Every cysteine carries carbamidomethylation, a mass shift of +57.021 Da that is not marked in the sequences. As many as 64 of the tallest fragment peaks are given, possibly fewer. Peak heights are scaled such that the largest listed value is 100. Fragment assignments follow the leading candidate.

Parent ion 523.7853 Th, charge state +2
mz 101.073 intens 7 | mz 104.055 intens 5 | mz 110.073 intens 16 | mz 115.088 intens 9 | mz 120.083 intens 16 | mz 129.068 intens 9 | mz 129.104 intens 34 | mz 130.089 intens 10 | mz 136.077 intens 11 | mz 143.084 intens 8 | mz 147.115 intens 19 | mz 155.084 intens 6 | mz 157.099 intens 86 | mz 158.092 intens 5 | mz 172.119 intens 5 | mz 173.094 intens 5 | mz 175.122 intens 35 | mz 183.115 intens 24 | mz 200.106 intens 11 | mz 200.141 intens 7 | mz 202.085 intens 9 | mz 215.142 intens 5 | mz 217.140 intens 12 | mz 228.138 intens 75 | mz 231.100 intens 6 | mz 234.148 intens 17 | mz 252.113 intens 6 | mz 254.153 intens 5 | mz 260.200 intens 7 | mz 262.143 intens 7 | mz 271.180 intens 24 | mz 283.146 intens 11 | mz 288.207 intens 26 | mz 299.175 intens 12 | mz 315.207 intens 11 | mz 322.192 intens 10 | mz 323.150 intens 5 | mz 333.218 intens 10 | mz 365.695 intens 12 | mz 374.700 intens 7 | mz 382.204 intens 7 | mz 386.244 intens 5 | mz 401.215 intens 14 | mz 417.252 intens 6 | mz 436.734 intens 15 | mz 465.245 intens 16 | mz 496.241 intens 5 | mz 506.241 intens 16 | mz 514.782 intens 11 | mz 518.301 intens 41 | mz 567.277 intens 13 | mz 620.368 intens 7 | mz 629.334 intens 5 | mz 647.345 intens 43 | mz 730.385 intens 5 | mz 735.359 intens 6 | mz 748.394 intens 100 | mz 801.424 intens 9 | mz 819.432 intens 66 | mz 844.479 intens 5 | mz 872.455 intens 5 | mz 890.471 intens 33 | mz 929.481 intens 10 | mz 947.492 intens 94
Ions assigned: [(175.122, "y(1) +R"), (288.207, "y(2) +L"), (417.252, "y(3) +E"), (518.301, "y(4) +T"), (647.345, "y(5) +E"), (748.394, "y(6) +T"), (374.700, "y(6)^2"), (819.432, "y(7) +A"), (890.471, "y(8) +A"), (947.492, "y(9) +G"), (157.099, "b(2) +VG"), (228.138, "b(3) +A"), (299.175, "b(4) +A"), (158.092, "y(1)-NH3"), (271.180, "y(2)-NH3"), (629.334, "y(5)-H2O"), (730.385, "y(6)-H2O"), (365.695, "y(6)-H2O^2"), (801.424, "y(7)-H2O"), (401.215, "y(7)-H2O^2"), (872.455, "y(8)-H2O"), (436.734, "y(8)-H2O^2"), (929.481, "y(9)-H2O"), (465.245, "y(9)-H2O^2"), (129.104, "a(2)"), (200.141, "a(3)"), (514.782, "precursor-H2O^2"), (101.073, "GA-CO internal"), (115.088, "AA-CO internal"), (129.068, "GA internal"), (143.084, "AA internal"), (155.084, "AT-H2O internal"), (173.094, "AT internal"), (200.106, "GAA internal"), (231.100, "TE internal")]
Best hit: VGAATETELR
Match probability: 99%
Could also be: -
Modifications: none | Molecular formula: C43H75N13O17 | Precursor error: +14.9 ppm | Bond coverage: 9 of 9 | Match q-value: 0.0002 | Protein: Chaperonin GroEL (groL, A0AAW9JW03) | Location: 379-388 | Taxon: Carnobacterium maltaromaticum | Residues the ladder does not order: none

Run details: Conditions of this sample: material: bacterial cells; medium: meat simulation medium; time: exponential growth phase. Digestion protease: trypsin. Instrument: Q Exactive HF-X, HCD.